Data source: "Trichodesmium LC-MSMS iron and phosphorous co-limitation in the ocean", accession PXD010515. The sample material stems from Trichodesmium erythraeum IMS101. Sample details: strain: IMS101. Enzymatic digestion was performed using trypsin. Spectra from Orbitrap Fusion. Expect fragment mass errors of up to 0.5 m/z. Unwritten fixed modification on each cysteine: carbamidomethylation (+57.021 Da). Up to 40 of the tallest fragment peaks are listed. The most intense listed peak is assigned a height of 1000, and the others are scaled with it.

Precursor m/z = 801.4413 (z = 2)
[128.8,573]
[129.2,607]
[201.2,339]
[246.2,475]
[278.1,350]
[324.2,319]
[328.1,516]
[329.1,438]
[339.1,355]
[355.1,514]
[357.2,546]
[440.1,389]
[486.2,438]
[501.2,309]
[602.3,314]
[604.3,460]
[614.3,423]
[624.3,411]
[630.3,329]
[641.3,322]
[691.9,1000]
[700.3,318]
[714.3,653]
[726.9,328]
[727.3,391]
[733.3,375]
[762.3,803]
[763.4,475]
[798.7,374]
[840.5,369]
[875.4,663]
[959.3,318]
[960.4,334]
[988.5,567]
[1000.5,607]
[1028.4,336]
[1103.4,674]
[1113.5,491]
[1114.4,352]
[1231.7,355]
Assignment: KLEQDILSTAQEVK - 99%
Mods: none
Elemental formula: C69H120N18O25
Error: +0.5 ppm
Bonds covered: 7 of 13
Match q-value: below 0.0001
From protein: TIGR04376 family protein (Tery_4318, Q10WR1)
Taxon: Trichodesmium erythraeum
Peak identities: {"246.2": "y2", "614.3": "b5", "727.3": "b6", "762.3": "y7", "763.4": "y7 iso1", "840.5": "b7", "875.4": "y8", "988.5": "y9", "1028.4": "b9", "1103.4": "y10", "1231.7": "y11"}